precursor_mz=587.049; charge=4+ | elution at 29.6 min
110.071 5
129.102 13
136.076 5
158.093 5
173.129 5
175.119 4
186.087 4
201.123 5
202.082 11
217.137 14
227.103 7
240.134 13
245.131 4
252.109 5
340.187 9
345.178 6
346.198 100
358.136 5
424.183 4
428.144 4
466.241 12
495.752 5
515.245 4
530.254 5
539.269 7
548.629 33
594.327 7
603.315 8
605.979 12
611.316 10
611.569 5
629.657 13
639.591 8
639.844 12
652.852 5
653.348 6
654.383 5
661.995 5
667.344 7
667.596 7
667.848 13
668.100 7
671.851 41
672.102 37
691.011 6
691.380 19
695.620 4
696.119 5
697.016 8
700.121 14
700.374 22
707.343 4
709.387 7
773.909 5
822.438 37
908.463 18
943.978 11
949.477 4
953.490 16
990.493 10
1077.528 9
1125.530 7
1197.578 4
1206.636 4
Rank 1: GSLSNAGDPEIVKSPSDPKQYR (confidence 0.99)
PTMs: none | Formula: C100H161N29O36 | Calculated mass: 2344.1659 Da | Explained intensity: 58% | Bond coverage: 14 of 21 | Protein: Nardilysin (NRDC, O43847) | Position in protein: 93-114 | Measured neutral mass: 2344.167 Da | Order not fixed by the main ion series: G1-S4, G7-D8, P15-D17, Q20-Y21
Interpreted peaks: 136.076 (Imm-Y); 158.093 (y1-NH3); 173.129 (int(SL-CO)); 175.119 (y1); 186.087 (int(NA)); 201.123 (int(SL)); 202.082 (int(SN)); 227.103 (int(PE)); 240.134 (b3-H2O); 340.187 (int(PEI)); 345.178 (b4); 346.198 (y5++); 358.136 (int(NAGD)); 466.241 (y3); 495.752 (y8++); 530.254 (b6); 539.269 (y9++); 548.629 (y14+++); 594.327 (y4); 603.315 (y10++); 605.979 (y16+++); 629.657 (y17+++); 652.852 (y11++); 653.348 (y11++ 13C); 654.383 (int(PEIVKS)); 691.380 (y5); 709.387 (y12++); 773.909 (y13++); 822.438 (y14++); 908.463 (y16++); 943.978 (y17++); 990.493 (y8); 1077.528 (y9)

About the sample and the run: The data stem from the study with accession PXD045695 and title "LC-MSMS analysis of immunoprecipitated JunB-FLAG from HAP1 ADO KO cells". The sample was sourced from Homo sapiens. Sample details: strain: HAP1; material: cells; genotype: ADO knockout, transfected with JUNB-FLAG plasmid; health: chronic myelogenous leukemia derived cell line; treatment: non-targeting control siRNA; dose: 25 nM siRNA; medium: IMDM; extract: JUNB-FLAG immunoprecipitation (Flag-Trap), Arg-C digest. Run on Orbitrap Eclipse, fragmented with HCD.